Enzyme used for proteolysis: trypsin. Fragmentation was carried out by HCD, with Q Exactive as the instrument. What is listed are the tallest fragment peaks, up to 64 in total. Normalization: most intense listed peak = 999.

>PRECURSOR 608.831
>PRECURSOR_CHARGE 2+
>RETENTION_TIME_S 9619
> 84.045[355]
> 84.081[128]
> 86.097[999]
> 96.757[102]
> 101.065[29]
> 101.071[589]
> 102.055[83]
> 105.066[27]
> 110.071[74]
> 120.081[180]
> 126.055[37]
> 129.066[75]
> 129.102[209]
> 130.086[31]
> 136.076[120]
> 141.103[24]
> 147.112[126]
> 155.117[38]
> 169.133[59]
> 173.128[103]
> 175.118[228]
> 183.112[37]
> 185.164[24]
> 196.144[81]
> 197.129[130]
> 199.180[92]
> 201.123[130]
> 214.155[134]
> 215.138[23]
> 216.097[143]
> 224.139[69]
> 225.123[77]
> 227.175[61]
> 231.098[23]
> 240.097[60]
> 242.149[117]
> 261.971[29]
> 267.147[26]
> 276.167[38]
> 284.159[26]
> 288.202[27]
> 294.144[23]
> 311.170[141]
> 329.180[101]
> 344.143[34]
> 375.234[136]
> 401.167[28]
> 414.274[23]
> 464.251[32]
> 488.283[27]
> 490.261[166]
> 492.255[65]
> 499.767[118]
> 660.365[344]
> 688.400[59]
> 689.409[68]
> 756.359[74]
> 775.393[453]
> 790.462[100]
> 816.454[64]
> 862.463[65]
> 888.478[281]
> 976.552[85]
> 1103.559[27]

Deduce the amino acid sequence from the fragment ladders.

The neutral mass of the precursor (m/z 608.831, 2+) is 1215.647 Da.

y series read C-terminus first; origin at water plus a proton (19.018):
y1 175.118: +156.100 = R
y2 276.167: +101.049 = T
y3 375.234: +99.067 = V
y4 490.261: +115.027 = D
y6 660.365: +170.104 = maybe A + V, or G + L/I; order not shown
y7 775.393: +115.028 = D
y8 888.478: +113.085 = L/I
y10 1103.559: +215.081 = maybe N + T, or Q + S; order not shown
Last y ion to MH+: 113.10 = L/I

b ions, from the N-terminus, starting at a proton (1.007):
b2 201.123: +200.116 = maybe L/I + S, or T + V; order not shown
b3 329.180: +128.057 = Q

The complement of y 1103.559 lies 87.02 from b 201.123: S

These steps get as far as LSQLD[170.104]DVTR, leaving the gaps open. Each L may be isoleucine.

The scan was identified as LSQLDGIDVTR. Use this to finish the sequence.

170.104 Da is GI, whose residues add up to 170.106.
Total: 1215.646 Da calculated, 1215.647 Da from the precursor.

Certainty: very high
Fragment matches:
m/z 84.045: immonium Q-NH3
m/z 86.097: immonium L/I
m/z 101.071: immonium Q
m/z 173.128: a2
m/z 175.118: y1
m/z 183.112: b2-H2O
m/z 201.123: b2
m/z 214.155: internal QL-CO
m/z 216.097: internal SQ
m/z 242.149: internal QL
m/z 276.167: y2
m/z 311.170: b3-H2O
m/z 329.180: b3
m/z 375.234: y3
m/z 401.167: internal DGID
m/z 490.261: y4
m/z 499.767: y9-H2O^2
m/z 660.365: y6
m/z 775.393: y7
m/z 888.478: y8
m/z 1103.559: y10